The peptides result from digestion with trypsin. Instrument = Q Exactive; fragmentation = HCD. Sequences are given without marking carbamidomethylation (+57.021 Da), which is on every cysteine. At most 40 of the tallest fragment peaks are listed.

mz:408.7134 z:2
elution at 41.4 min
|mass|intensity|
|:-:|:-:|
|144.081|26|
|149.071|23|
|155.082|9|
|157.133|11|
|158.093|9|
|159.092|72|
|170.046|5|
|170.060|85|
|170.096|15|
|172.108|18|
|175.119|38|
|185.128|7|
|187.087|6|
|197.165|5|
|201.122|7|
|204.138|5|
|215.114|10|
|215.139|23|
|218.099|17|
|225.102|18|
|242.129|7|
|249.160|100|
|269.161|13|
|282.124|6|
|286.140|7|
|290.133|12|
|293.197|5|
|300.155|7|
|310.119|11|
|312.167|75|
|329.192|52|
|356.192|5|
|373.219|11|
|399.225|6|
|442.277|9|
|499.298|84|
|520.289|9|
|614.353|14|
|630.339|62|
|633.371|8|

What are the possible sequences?
WMGLPGR
Assignment confidence: secure, 99%

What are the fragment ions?
mz,ion
175.119,y1+
329.192,y3+
442.277,y4+
499.298,y5+
630.339,y6+
158.093,y1-NH3+
215.114,y2-NH3+
312.167,y3-NH3+
290.133,a2+
155.082,PG internal
159.092,W immonium

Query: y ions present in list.
y1, y3, y4, y5 and y6.

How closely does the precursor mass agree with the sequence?
Referenced to the computed m/z of 408.7129, the error is +1.2 ppm.